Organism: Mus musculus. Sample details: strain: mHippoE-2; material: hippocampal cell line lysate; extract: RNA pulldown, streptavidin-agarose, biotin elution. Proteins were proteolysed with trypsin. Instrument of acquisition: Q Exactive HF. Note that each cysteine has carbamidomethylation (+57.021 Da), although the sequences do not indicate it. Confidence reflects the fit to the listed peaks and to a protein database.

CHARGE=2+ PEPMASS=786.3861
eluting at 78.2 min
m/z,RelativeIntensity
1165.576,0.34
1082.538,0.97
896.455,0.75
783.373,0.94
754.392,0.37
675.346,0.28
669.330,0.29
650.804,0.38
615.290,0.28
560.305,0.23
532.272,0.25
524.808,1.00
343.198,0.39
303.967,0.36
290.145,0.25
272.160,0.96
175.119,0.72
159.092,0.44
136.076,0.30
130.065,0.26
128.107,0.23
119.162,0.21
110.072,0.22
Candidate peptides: {"SALAM(+15.99)WLNHLEDR": 0.99}
Formula: C68H106N20O21S; Precursor mass error: +0.9 ppm; Matched intensity: 69%; Cleavages seen: 9 of 12; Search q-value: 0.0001
Ions assigned: 175.119 y1 | 290.145 y2 | 532.272 y4 | 669.330 y5 | 783.373 y6 | 896.455 y7 | 1082.538 y8 | 615.290 y9 2+ | 650.804 y10 2+ | 272.160 b3 | 343.198 b4 | 1165.576 y9-CH4SO | 110.072 H immonium | 159.092 W immonium